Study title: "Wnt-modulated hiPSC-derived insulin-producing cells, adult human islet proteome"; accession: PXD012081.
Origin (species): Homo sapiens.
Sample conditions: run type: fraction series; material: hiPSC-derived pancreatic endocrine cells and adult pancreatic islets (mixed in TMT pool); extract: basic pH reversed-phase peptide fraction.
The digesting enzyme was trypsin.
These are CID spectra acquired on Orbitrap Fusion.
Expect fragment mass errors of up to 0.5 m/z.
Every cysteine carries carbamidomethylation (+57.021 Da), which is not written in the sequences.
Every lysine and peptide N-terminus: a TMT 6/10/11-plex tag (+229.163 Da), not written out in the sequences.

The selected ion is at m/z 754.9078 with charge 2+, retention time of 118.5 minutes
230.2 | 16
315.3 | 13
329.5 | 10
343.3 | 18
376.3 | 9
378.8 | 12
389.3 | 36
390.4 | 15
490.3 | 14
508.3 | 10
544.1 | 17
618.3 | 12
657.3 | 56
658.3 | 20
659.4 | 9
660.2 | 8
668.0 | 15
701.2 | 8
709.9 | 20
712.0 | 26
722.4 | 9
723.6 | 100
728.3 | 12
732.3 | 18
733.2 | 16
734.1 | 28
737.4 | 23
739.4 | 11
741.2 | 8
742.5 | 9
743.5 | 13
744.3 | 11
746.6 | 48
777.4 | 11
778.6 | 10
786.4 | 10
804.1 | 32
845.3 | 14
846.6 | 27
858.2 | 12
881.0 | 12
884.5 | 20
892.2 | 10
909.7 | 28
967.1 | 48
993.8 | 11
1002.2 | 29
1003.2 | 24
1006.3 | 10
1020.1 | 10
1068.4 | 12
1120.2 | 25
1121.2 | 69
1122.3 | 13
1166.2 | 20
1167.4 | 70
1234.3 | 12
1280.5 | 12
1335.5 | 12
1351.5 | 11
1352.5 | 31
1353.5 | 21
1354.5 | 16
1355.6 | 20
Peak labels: y3 or y6^2 389.3; y9 1166.2; b4 732.3; b1 343.3; b2 490.3; b5 845.3; a1 315.3; b3 618.3; y6 777.4
Proposed peptide: IFQNLCDITR
Conf.: good
Modified residues: only the fixed ones
Elemental formula: C63[13C]4H110N17[15N]O19S
Error: -0.6 ppm
Protein: Fanconi anemia group I protein (FANCI, Q9NVI1)
Residues: 870-879